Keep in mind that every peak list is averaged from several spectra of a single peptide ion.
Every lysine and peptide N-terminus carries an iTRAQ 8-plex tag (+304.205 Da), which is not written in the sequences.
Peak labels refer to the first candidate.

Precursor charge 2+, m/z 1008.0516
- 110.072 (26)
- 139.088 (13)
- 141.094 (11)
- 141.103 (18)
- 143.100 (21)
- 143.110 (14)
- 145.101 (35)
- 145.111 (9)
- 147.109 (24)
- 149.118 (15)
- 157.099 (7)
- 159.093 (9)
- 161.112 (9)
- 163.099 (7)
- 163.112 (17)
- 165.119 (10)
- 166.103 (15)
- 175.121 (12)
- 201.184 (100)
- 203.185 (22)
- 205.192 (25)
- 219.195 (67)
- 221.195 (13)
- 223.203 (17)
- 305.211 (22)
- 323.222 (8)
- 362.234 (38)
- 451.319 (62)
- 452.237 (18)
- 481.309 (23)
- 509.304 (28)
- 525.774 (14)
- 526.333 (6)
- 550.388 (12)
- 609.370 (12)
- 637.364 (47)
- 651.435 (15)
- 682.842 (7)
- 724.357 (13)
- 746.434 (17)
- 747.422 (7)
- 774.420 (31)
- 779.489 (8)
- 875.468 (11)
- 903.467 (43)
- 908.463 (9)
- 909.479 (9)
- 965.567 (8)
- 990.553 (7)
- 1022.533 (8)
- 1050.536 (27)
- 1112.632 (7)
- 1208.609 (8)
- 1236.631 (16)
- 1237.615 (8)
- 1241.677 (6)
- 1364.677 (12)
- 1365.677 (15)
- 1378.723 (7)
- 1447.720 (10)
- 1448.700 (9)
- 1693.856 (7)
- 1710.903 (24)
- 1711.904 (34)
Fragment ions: y1 +K at 451.319, y2 +V at 550.388, y3 +T at 651.435, y4 +Q at 779.489, y5 +W at 965.567, y6 +F at 1112.632, y7 +E at 1241.677, y8 +H at 1378.723, b1 +G at 362.234, b2 +F at 509.304, b3 +Q at 637.364, b4 +H at 774.420, b5 +E at 903.467, b5^2 at 452.237, b6 +F at 1050.536, b6^2 at 525.774, b7 +W at 1236.631, b8 +Q at 1364.677, b8^2 at 682.842, b9-H2O at 1447.720, b9-NH3 at 1448.700, b9-H2O^2 at 724.357, a2 at 481.309, a3 at 609.370, a4 at 746.434, a5 at 875.468, a6 at 1022.533, a7 at 1208.609, immonium H at 110.072, immonium W at 159.093, cleaved tag at 305.211, b7 13C at 1237.615, b8 13C at 1365.677
Sequences that fit: {"GFQHEFWQTVK": 0.99}
Theoretical neutral mass: 2014.0886 Da
Share of listed intensity explained: 50%
Backbone bonds with an ion: 10 of 10

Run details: Sample from Escherichia coli. Peptides were fragmented with HCD.